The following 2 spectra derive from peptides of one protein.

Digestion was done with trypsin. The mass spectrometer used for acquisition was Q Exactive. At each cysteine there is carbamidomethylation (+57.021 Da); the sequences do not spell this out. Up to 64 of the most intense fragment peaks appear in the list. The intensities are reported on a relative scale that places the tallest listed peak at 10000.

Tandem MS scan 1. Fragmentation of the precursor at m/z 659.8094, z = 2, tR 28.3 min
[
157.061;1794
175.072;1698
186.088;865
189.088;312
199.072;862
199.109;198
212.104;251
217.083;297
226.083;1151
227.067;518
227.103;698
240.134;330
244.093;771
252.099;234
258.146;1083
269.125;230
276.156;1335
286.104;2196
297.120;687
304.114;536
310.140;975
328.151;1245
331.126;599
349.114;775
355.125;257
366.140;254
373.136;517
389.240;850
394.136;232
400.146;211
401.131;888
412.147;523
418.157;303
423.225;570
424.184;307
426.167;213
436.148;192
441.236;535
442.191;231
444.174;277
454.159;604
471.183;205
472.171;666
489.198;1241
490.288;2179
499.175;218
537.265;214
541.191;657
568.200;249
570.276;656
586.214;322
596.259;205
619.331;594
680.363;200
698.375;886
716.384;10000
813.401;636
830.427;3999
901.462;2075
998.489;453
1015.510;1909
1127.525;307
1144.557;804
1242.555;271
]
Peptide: SSENANPETIEK (confidence 99%)
Peak annotations:
716.384	y6+
830.427	y7+
286.104	b3-H2O+
490.288	y4+
901.462	y8+
1015.510	y9+
157.061	b2-H2O+
175.072	b2+
276.156	y2+
328.151	internal PET
489.198	b5+
226.083	internal EN-H2O
258.146	y2-H2O+
310.140	internal PET-H2O
401.131	b4-NH3+
698.375	y6-H2O+
186.088	internal NA
199.072	internal SE-H2O
389.240	y3+
1144.557	y10+
244.093	internal EN
227.103	internal PE
472.171	b5-NH3+
570.276	internal PETIE
813.401	y7-NH3+
331.126	internal SEN
619.331	y5+
304.114	b3+
441.236	internal PETI
998.489	y9-NH3+
586.214	b6-NH3+
189.088	internal SE-CO
1127.525	y10-NH3+
418.157	b4+
217.083	internal SE
212.104	internal NP
442.191	internal NPET
400.146	b4-H2O+
471.183	b5-H2O+
199.109	internal PE-CO

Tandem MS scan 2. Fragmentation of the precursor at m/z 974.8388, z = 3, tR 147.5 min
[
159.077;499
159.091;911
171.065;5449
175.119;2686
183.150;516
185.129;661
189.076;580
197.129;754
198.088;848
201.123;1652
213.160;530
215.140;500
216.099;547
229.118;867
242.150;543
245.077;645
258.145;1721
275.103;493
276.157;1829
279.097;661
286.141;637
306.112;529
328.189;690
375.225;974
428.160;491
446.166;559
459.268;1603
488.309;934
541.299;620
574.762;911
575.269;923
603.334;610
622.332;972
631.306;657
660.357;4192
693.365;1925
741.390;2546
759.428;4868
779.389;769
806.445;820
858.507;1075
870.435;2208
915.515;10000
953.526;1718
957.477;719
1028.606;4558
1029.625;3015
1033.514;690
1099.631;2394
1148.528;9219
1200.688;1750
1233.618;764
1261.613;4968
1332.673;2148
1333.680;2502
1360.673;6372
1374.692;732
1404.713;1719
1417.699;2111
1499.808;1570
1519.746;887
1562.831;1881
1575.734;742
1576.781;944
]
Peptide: IREINDEYDLVGTGM(ox)TALGVVGDLVEK (confidence 90%)
Peak annotations:
915.515	y9+
1148.528	b9+
1360.673	b11+
1261.613	b10+
759.428	y7+
1028.606	y10+
660.357	y6+
741.390	b6+
1099.631	y11+
870.435	b7+
1417.699	b12+
1562.831	y16+
276.157	y2+
1200.688	y12+
258.145	y2-H2O+
201.123	internal DL-CO
858.507	y8+
375.225	y3+
488.309	y4+
575.269	b9++ isotope
574.762	b9++
229.118	internal DL
198.088	internal GTG-H2O
779.389	b14-H2O++
1233.618	a10+
328.189	internal DLV
1033.514	b8+
185.129	internal AL
279.097	internal YD
631.306	b10++
245.077	internal DE
286.141	internal GDL
603.334	y5+
216.099	internal GTG
242.150	internal ALG
213.160	internal LV
306.112	internal TGM(ox)
159.077	internal GT

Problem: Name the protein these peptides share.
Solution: Uncharacterized protein (THAPSDRAFT_10417, B8LCK9, Thalassiosira pseudonana).

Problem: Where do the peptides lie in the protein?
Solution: SSENANPETIEK (138-149), IREINDEYDLVGTGMTALGVVGDLVEK (161-187).

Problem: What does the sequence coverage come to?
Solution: That is 39 of 219 residues, so 18%.